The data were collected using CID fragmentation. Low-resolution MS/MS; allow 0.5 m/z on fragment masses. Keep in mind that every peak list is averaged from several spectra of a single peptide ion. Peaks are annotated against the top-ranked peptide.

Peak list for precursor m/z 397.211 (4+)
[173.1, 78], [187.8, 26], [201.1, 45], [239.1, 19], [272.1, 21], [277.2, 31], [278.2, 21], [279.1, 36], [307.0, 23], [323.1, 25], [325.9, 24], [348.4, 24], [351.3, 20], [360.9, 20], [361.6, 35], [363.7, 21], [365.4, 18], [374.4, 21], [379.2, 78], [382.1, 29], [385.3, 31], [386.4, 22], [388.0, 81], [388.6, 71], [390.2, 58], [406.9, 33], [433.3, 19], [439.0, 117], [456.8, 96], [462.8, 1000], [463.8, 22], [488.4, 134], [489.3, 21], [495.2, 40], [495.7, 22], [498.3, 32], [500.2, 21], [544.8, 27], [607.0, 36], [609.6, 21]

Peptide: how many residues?
Peptide length = 14 residues.

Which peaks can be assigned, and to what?
374.4 = y3, 488.4 = y8^2, 544.8 = y9^2, 439.0 = y11^3, 462.8 = y12^3, 201.1 = b2, 272.1 = b3, 498.3 = b5, 388.0 = b7^2, 456.8 = y12-H2O^3, 173.1 = a2

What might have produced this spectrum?
SIAPEIYGHEDVKK
Conf.: very high
Alternative assignments: -

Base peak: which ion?
Identity of m/z 462.8: y12^3 - the last 12 residues (APEIYGHEDVKK), charge 3+.